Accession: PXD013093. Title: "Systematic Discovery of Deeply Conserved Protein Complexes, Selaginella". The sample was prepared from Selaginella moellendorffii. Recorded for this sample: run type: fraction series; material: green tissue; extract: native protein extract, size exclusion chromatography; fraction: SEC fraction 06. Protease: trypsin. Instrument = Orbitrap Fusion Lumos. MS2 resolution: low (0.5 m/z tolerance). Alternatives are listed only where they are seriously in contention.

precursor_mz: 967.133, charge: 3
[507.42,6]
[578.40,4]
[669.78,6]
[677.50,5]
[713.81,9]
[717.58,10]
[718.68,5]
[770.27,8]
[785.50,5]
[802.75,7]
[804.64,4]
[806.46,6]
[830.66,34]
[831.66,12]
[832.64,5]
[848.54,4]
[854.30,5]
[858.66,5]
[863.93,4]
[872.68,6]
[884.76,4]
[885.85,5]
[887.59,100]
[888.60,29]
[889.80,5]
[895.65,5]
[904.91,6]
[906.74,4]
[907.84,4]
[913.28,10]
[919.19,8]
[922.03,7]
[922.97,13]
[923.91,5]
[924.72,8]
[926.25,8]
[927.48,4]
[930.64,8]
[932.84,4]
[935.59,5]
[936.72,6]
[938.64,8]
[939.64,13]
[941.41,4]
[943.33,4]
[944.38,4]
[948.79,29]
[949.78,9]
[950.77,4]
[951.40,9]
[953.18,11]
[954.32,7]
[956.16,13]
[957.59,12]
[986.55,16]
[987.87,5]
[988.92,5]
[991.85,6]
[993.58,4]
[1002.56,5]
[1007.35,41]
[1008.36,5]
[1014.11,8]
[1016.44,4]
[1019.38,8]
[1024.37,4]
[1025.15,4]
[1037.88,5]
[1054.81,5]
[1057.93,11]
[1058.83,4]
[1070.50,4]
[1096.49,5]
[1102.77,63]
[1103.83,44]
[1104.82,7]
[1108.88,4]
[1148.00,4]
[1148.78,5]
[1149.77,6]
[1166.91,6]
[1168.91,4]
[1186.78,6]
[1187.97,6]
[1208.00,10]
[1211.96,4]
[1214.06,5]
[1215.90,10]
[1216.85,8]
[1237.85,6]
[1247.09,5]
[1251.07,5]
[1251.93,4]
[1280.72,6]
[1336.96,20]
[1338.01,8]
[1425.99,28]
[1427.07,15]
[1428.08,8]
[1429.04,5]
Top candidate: EVQEPQNVLEAVFETEAVPDGAEEAAK
Match probability: 90%
PTMs: none
Chemical formula: C125H195N31O48
Monoisotopic mass: 2898.3771 Da
Matched intensity: 29%
Backbone bonds with an ion: 7 of 26
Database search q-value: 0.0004
Protein match: Uncharacterized protein (SELMODRAFT_432362, D8TFS3)
Protein's organism: Selaginella moellendorffii
Order taken from the database: E1-E4, P5-V8, L9-A11, V12-T15, P19-K27
Peak annotations: 887.59 y9, 1007.35 b18²⁺, 888.60 y9 13C, 948.79 b17-H2O²⁺, 986.55 y10, 957.59 b17²⁺, 1057.93 y11, 913.28 b16-H2O²⁺, 1208.00 y23²⁺, 924.72 b8, 1237.85 b11, 1186.78 y12, 1058.83 y11 13C